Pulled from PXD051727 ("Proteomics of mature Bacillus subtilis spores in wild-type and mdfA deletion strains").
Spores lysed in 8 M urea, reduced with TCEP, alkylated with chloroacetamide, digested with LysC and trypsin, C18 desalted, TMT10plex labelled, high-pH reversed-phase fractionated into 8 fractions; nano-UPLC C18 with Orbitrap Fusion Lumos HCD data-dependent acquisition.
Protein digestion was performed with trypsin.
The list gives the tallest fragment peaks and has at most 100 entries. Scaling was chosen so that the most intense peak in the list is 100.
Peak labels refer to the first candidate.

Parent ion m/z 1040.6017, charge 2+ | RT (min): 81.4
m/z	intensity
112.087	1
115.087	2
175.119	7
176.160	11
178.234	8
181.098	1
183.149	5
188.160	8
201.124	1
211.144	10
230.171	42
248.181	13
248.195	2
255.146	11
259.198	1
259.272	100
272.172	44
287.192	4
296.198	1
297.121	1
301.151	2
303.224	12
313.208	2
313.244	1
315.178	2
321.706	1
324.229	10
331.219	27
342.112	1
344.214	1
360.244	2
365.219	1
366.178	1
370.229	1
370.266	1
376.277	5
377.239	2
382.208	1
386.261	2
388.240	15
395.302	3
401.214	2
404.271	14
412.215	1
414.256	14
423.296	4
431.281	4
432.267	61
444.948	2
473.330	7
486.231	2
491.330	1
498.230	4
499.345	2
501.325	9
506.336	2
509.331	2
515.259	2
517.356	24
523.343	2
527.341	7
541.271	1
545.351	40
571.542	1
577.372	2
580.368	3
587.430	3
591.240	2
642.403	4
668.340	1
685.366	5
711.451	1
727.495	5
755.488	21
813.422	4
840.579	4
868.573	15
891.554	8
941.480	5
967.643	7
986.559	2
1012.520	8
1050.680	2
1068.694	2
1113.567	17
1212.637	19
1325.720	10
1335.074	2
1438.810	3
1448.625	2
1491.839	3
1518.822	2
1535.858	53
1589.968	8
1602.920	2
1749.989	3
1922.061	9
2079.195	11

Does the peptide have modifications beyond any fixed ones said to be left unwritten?
Yes, namely a TMT 6/10/11-plex tag on the N-terminus.

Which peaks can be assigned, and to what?
y1 at 175.12, y2 at 272.17, y3 at 401.21, y4 at 515.26, y6 at 685.37, y7 at 813.42, y8 at 941.48, y9 at 1012.52, y10 at 1113.57, y11 at 1212.64, y12 at 1325.72, y13 at 1438.81, y14 at 1535.86, y16 at 1749.99, b1 at 331.22, b2 at 432.27, b3 at 545.35, b4 at 642.40, b5 at 755.49, b6 at 868.57, b7 at 967.64, b8 at 1068.69, y2-NH3 at 255.15, y4-NH3 at 498.23, y6-NH3 at 668.34, y14-NH3 at 1518.82, b2-H2O at 414.26, b3-H2O at 527.34, b8-H2O at 1050.68, a1 at 303.22, a2 at 404.27, a3 at 517.36, a5 at 727.50, a6 at 840.58, int LP-CO at 183.15, int VT at 201.12, int LP at 211.14, int TAQ at 301.15, int LPL at 324.23, int PLLV at 423.30, imm(R-NH3) at 112.09, cleaved tag at 230.17

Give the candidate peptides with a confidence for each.
[TMT6plex]-TTLPLLVTAQQGLNEPR (0.99)

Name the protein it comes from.
Electron transfer flavoprotein subunit beta (etfB, P94550), residues 168 to 184.